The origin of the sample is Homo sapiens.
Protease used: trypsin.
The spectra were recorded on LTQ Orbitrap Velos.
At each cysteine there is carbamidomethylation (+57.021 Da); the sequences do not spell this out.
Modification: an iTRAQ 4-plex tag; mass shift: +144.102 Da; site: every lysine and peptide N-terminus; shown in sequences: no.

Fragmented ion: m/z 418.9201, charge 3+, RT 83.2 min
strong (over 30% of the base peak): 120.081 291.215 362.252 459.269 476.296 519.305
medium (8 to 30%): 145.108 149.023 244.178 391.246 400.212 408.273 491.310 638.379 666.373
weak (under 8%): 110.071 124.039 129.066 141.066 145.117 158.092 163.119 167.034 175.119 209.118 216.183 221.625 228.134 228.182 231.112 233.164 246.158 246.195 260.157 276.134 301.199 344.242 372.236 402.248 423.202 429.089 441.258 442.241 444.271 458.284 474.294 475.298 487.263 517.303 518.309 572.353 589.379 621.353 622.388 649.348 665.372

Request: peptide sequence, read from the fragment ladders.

Precursor m/z 418.9201 at 3+ works out to 1253.738 Da neutral mass.

From the C-terminus, the y series, with water plus one proton (19.018) as its origin:
y1 291.215: +272.197 = K(+144.10)
y2 362.252: +71.037 = A
y3 476.296: +114.044 = N
y4 589.379: +113.083 = L/I
Interval from the last y ion to the full peptide (MH+): 665.37 = a gap, not read here

In the b series, reading runs from the N-terminus and begins at a proton (1.007):
b1 244.178: +243.171 = V with the terminal +144.10
b2 391.246: +147.068 = F
b3 519.305: +128.059 = Q
b4 666.373: +147.068 = F

Assigned peptide VFQFLNAK, theoretical mass 1253.738 Da. The ladders do not distinguish L from I.

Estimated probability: 99%
Peak identities: 120.081 immonium F; 145.108 cleaved tag; 216.183 a1; 228.134 int(LN); 244.178 b1; 276.134 int(FQ); 291.215 y1; 344.242 y2-H2O; 362.252 y2; 391.246 b2; 423.202 int(FQF); 458.284 y3-H2O; 459.269 y3-NH3; 476.296 y3; 491.310 a3; 519.305 b3; 572.353 y4-NH3; 589.379 y4; 638.379 a4; 649.348 b4-NH3; 666.373 b4